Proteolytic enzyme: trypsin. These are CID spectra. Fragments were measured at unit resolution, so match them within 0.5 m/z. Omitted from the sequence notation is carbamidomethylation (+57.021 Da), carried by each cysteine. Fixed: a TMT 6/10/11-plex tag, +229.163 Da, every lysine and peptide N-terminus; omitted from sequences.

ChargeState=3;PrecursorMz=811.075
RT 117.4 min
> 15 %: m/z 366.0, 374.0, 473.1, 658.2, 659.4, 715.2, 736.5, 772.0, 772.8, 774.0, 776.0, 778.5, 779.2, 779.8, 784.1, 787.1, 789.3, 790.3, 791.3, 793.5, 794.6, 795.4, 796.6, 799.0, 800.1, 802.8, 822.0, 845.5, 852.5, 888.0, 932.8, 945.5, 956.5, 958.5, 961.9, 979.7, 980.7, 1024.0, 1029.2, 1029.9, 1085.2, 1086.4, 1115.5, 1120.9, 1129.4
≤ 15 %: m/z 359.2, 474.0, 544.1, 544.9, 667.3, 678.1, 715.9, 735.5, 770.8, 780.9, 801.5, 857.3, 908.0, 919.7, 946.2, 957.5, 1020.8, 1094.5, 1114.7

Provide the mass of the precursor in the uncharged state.
Evaluating 3 × (m/z − 1.00728) gives 2430.203 Da.

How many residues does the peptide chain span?
Residues: 21.

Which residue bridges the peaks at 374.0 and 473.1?
The residue matching the gap of 99.1 is valine (V), residue mass 99.1.

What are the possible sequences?
- AVDTVELQDNGDGVMNAVQAR (confident)

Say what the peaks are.
374.0 (y3), 473.1 (y4), 544.1 (y5), 658.2 (y6), 715.2 (b5), 789.3 (y7), 790.3 (y7 13C), 822.0 (b14 2+), 945.5 (y9), 979.7 (b17 2+), 1029.9 (b18 2+), 1129.4 (b20 2+)

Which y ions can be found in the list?
y3, y4, y5, y6, y7 and y9.

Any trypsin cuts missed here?
No, none.